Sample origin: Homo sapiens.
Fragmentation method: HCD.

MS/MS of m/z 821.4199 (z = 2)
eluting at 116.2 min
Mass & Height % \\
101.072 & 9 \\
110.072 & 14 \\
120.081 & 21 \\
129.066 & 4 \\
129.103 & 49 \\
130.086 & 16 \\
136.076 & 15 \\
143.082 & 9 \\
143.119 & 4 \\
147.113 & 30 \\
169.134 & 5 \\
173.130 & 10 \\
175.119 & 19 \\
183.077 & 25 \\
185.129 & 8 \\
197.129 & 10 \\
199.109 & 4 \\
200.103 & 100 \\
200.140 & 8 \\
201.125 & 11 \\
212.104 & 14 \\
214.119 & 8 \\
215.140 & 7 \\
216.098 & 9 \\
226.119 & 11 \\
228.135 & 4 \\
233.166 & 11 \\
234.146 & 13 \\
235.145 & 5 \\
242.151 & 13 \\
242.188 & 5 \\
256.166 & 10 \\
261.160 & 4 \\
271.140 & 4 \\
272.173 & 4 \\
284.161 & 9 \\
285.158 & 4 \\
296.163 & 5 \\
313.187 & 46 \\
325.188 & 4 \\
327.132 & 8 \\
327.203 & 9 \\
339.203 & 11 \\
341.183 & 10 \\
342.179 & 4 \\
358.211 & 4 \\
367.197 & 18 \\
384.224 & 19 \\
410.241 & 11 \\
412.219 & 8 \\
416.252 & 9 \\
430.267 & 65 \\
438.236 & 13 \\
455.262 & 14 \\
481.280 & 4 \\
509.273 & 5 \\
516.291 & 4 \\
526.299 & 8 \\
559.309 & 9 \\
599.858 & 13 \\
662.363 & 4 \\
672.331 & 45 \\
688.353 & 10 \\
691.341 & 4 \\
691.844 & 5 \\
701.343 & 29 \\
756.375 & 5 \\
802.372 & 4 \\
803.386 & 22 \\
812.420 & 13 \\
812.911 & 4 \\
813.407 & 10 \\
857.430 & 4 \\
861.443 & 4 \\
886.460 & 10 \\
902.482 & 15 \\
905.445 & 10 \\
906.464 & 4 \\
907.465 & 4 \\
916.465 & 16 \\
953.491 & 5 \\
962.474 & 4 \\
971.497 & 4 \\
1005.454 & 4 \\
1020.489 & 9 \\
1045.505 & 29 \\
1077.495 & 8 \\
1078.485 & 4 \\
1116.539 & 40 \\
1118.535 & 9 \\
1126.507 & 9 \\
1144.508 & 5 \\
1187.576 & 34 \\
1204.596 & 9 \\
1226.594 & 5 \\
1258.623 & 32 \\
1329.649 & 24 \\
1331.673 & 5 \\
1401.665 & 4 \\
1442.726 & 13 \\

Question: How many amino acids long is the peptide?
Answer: 16 residues in total.

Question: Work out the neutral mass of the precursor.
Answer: 1640.825 Da, calculated as (m/z − 1.00728) × 2.

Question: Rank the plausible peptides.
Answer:
1. AQLAAAAEIDEEPVSK | 99%

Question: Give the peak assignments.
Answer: b2 (200.103); y4 (430.267); y1-H2O (129.103); b3 (313.187); y10 (1116.539); y11 (1187.576); y12 (1258.623); y1 (147.113); y9 (1045.505); b2-NH3 (183.077); y13 (1329.649); y7 (803.386); b4 (384.224); b4-NH3 (367.197); y8 (916.465); y1-NH3 (130.086); b5 (455.262); b5-NH3 (438.236); prec-H2O^2 (812.420); y2 (234.146); y14 (1442.726); internal QL (242.151); internal LAA (256.166); y6 (688.353); internal PV (197.129); Q immonium (101.072); internal AA (143.082); y5 (559.309); internal PVS (284.161); internal LAAA (327.203); b6 (526.299); internal LA (185.129); internal AAA (214.119); internal PV-CO (169.134); b3-NH3 (296.163); b6-NH3 (509.273); internal AAAA (285.158); prec-NH3^2 (812.911)

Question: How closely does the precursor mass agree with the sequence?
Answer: Calculation gives m/z 821.4201, hence an error of -0.3 ppm.

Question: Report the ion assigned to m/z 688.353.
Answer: Identity of m/z 688.353: y6 - the last 6 residues (EEPVSK), charge 1+.

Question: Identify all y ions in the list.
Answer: y1, y2, y4, y5, y6, y7, y8, y9, y10, y11, y12, y13 and y14.

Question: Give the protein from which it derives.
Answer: Nascent polypeptide-associated complex subunit alpha (NACA, Q13765), residues 51 to 66.